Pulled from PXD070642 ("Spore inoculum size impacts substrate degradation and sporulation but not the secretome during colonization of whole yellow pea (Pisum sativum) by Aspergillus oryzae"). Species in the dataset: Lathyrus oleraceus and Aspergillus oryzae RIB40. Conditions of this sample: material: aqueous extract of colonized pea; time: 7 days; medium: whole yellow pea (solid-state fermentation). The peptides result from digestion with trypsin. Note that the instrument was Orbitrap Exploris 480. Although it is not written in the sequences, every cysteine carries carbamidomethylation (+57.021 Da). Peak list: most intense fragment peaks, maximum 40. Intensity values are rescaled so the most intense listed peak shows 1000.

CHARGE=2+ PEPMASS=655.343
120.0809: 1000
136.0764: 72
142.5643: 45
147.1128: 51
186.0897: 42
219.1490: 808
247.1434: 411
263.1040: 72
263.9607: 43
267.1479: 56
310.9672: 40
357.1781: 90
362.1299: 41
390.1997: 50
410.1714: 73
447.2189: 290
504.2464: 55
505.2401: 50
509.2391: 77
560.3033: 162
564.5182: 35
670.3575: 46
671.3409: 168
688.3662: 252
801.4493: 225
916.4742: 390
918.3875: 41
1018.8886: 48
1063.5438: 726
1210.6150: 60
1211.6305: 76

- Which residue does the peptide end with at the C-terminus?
  Lysine (K)

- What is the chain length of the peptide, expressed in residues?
  Residues: 11.

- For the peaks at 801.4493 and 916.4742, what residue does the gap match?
  Gap 115.0249: aspartate (D), residue mass 115.0269.

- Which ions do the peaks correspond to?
  y1+ +K (147.11) | y3+ +NE (390.20) | y4+ +G (447.22) | y5+ +I (560.30) | y6+ +Q (688.37) | y7+ +I (801.45) | y8+ +D (916.47) | y9+ +F (1063.54) | y10+ +F (1210.62) | b2+ +VF (247.14) | b4+ +FD (509.24) | y6-H2O+ (670.36) | y6-NH3+ (671.34) | a2+ (219.15) | internal FD (263.10) | internal DIQ (357.18) | internal FFD (410.17) | internal FDIQ (504.25) | immonium F (120.08)

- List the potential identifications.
  VFFDIQIGNEK [99%]

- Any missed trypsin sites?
  No site was missed.

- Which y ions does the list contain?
  y1, y3, y4, y5, y6, y7, y8, y9 and y10.

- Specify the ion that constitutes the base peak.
  m/z 120.0809, ion immonium F, the immonium ion of phenylalanine.